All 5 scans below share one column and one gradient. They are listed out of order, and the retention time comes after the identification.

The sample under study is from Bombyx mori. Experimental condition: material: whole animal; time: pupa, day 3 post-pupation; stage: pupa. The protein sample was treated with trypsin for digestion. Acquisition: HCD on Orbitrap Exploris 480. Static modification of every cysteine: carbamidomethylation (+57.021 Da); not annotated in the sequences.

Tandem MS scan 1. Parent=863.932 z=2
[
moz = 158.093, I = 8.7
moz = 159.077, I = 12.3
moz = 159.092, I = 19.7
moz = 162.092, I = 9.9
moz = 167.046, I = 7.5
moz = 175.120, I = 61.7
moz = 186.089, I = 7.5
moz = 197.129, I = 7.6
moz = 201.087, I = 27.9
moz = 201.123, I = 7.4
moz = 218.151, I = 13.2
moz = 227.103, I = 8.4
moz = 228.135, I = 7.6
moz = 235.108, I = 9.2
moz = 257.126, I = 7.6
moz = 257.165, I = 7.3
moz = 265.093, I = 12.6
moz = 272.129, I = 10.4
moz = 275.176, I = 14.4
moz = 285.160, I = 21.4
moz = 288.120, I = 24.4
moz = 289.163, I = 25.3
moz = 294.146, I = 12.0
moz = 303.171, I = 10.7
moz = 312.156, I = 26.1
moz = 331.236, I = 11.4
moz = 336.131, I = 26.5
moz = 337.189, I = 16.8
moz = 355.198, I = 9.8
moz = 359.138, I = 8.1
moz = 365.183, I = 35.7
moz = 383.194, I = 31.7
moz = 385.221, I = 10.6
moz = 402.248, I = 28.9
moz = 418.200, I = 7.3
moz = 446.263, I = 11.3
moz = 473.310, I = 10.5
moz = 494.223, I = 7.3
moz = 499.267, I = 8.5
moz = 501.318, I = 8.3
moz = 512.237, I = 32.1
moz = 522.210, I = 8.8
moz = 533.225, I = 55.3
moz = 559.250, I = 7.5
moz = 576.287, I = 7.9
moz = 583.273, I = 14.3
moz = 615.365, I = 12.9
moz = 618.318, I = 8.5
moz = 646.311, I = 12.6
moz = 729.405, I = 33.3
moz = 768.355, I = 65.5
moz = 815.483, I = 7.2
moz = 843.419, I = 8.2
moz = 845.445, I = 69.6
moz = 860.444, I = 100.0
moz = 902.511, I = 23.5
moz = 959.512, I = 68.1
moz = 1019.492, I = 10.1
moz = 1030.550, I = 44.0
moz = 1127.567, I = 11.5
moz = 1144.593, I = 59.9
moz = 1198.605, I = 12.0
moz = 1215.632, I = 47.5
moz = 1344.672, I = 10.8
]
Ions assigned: {"860.444": "y7", "959.512": "y8", "768.355": "b8", "175.120": "y1", "1144.593": "y10", "1215.632": "y11", "1030.550": "y9", "365.183": "b4-H2O", "729.405": "y6", "512.237": "b5", "383.194": "b4", "402.248": "y3", "201.087": "AE internal", "312.156": "b3", "289.163": "y2", "288.120": "SAE internal", "583.273": "b6", "615.365": "y5", "159.077": "SA internal", "1198.605": "y11-NH3", "294.146": "b3-H2O", "1127.567": "y10-NH3", "1344.672": "y12", "385.221": "y3-NH3", "355.198": "a4", "158.093": "y1-NH3", "501.318": "y4", "843.419": "y7-NH3", "257.126": "ANA internal", "197.129": "a2", "228.135": "IN internal", "186.089": "AN internal", "201.123": "LS internal", "494.223": "b5-H2O"}
Best hit: [Gln->pyro-Glu]-QLSAEANAVMNNVINR (prob. 99%)
RT (min): 108.7

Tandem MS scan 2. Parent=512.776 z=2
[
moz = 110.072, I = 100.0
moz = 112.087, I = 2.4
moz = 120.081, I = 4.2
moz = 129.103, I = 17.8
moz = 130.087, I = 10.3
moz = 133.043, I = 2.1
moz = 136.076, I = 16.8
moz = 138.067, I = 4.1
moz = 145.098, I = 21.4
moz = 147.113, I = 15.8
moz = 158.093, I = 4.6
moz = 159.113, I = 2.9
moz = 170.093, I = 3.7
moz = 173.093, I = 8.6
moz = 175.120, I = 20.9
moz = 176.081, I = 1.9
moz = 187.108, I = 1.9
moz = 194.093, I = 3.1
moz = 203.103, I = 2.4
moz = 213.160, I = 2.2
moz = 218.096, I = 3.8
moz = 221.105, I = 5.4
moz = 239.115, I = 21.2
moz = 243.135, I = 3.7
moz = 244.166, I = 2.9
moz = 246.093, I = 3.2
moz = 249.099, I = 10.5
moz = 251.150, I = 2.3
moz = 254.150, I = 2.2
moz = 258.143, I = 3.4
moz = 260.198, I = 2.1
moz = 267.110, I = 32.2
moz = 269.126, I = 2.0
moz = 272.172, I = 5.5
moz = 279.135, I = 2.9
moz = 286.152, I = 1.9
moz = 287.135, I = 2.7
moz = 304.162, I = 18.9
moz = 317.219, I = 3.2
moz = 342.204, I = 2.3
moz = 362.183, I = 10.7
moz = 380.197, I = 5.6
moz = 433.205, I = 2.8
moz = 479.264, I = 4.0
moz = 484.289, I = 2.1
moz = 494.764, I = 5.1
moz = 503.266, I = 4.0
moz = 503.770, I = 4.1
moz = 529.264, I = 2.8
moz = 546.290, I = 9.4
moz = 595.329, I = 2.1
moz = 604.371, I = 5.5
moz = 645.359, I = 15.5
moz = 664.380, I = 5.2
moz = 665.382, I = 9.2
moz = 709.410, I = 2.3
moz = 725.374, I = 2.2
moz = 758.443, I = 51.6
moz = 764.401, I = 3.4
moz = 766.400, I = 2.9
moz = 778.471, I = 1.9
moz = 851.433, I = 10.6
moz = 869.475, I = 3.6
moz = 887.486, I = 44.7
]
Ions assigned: {"110.072": "Imm-H", "758.443": "y6", "887.486": "y7", "267.110": "b2", "239.115": "a2", "175.120": "y1", "304.162": "y2", "645.359": "y5", "362.183": "b3-H2O", "249.099": "b2-H2O", "546.290": "y4", "380.197": "b3", "158.093": "y1-NH3", "503.770": "precursor-H2O²⁺", "479.264": "b4", "243.135": "EL internal", "869.475": "y7-H2O", "529.264": "y4-NH3", "433.205": "y3", "287.135": "y2-NH3", "112.087": "Imm-R-NH3", "342.204": "ELV internal", "213.160": "LV internal", "286.152": "y2-H2O"}
Best hit: HELVLEER (prob. 99%)
RT (min): 41.2

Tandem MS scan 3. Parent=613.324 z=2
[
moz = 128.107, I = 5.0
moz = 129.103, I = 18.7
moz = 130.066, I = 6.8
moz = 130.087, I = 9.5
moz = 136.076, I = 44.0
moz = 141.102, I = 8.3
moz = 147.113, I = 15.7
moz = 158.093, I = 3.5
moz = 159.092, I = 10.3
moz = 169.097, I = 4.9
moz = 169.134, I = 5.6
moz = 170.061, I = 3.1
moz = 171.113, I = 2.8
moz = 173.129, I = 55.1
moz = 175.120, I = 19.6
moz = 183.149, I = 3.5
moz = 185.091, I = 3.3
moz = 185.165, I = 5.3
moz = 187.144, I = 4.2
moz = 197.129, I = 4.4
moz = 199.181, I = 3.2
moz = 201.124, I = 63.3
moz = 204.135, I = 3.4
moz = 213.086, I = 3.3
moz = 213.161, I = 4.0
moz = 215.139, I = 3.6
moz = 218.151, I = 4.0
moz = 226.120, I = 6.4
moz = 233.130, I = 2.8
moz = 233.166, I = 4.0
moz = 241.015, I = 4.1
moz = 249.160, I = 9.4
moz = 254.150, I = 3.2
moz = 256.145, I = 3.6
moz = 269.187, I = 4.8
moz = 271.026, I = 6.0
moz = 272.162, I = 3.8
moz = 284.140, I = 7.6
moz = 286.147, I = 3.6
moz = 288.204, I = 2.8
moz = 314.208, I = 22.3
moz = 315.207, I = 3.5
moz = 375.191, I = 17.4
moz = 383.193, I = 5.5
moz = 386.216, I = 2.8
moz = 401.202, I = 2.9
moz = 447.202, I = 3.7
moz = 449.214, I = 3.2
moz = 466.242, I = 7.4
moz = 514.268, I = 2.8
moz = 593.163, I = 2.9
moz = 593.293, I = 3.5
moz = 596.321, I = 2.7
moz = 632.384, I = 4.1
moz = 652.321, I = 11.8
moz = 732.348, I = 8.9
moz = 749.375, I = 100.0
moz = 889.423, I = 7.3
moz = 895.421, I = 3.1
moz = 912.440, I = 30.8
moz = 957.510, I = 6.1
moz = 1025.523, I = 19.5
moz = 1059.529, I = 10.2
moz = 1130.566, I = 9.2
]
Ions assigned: {"749.375": "y5", "201.124": "b2", "173.129": "a2", "136.076": "Imm-Y", "912.440": "y6", "314.208": "b3", "175.120": "y1", "1025.523": "y7", "375.191": "y5²⁺", "652.321": "y4", "159.092": "Imm-W", "732.348": "y5-NH3", "284.140": "PW internal", "466.242": "y3", "447.202": "YPW internal", "256.145": "PW-CO internal", "158.093": "y1-NH3", "449.214": "y3-NH3", "895.421": "y6-NH3"}
Best hit: SLLYPWYQR (prob. 99%)
RT (min): 93.6

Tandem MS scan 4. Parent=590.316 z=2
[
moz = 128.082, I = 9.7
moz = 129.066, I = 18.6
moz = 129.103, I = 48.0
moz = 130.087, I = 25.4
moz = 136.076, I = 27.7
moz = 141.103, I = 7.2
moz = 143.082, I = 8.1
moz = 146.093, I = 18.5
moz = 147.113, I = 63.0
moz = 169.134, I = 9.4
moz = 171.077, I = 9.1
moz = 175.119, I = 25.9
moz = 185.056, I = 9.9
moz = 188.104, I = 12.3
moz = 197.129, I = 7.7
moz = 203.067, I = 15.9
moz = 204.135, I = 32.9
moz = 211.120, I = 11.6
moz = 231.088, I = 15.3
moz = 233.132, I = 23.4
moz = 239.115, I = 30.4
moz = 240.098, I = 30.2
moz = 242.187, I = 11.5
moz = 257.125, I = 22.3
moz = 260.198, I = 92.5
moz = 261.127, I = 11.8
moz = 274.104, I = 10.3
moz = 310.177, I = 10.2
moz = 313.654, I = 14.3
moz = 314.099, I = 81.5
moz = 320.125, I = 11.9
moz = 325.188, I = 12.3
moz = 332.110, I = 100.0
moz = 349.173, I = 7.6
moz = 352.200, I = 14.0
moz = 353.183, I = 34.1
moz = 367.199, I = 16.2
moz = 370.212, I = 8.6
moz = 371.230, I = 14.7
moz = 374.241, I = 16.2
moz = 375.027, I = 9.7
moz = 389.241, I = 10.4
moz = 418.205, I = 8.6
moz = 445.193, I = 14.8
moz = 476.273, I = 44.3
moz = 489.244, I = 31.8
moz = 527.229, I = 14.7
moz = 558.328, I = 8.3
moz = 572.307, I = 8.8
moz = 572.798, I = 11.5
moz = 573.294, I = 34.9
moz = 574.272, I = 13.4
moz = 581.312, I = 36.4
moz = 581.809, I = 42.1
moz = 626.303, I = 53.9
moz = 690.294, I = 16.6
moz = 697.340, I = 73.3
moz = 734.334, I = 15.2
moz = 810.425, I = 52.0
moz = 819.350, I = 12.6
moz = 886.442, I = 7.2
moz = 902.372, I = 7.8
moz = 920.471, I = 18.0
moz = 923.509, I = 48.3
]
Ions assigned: {"697.340": "y6", "626.303": "y5", "810.425": "y7", "923.509": "y8", "581.809": "precursor-NH3²⁺", "581.312": "precursor-H2O²⁺", "353.183": "b3-NH3", "489.244": "y4", "239.115": "b2-H2O", "240.098": "b2-NH3", "175.119": "y1", "257.125": "b2", "313.654": "y5²⁺", "352.200": "b3-H2O", "370.212": "b3", "418.205": "y3", "349.173": "y6²⁺"}
Best hit: QQLLAHANER (prob. 99%)
RT (min): 31.1

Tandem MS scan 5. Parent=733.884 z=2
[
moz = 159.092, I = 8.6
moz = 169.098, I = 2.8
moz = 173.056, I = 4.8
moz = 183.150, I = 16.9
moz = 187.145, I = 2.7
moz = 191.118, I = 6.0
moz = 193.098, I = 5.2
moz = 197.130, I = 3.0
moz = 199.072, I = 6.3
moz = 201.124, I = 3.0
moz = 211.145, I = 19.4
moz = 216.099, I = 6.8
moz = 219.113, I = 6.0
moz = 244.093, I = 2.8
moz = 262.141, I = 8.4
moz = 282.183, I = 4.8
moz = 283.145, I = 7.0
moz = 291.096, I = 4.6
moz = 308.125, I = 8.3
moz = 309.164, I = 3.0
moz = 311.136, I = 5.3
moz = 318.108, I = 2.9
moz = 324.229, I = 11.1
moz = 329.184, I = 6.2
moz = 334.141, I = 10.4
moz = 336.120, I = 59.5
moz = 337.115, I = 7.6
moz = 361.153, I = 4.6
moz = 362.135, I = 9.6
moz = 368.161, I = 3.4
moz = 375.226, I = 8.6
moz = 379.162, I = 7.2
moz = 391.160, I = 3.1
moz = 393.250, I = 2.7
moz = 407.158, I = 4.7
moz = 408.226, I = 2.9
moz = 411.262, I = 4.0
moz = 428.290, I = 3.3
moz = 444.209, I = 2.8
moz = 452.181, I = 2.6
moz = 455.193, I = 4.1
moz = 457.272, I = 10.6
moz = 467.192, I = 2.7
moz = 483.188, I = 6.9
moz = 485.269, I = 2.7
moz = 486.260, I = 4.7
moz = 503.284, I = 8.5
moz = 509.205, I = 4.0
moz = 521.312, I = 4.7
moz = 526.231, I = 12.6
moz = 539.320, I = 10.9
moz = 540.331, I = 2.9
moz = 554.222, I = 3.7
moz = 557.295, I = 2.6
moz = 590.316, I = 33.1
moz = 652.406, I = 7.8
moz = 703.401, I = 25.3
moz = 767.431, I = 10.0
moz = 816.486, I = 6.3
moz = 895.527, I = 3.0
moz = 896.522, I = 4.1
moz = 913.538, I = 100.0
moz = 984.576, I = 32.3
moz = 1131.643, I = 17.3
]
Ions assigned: {"913.538": "y8", "336.120": "b3", "590.316": "y5", "984.576": "y9", "703.401": "y6", "211.145": "PI internal", "1131.643": "y10", "183.150": "PI-CO internal", "526.231": "a5", "324.229": "PII internal", "539.320": "PIISQ internal", "457.272": "y8²⁺", "375.226": "y3", "503.284": "y4", "262.141": "y2", "308.125": "a3", "652.406": "PIISQL internal", "483.188": "b4", "216.099": "SQ internal", "816.486": "y7", "329.184": "ISQ internal", "191.118": "FA-CO internal", "219.113": "FA internal", "282.183": "API internal", "173.056": "b2", "486.260": "y4-NH3", "455.193": "a4", "411.262": "PIIS internal", "554.222": "b5", "368.161": "GYF internal", "895.527": "y8-H2O", "201.124": "IS internal", "318.108": "b3-H2O", "444.209": "SQLD internal", "169.098": "AP internal", "485.269": "y4-H2O"}
Best hit: DGYFAPIISQLDK (prob. 99%)
RT (min): 109.2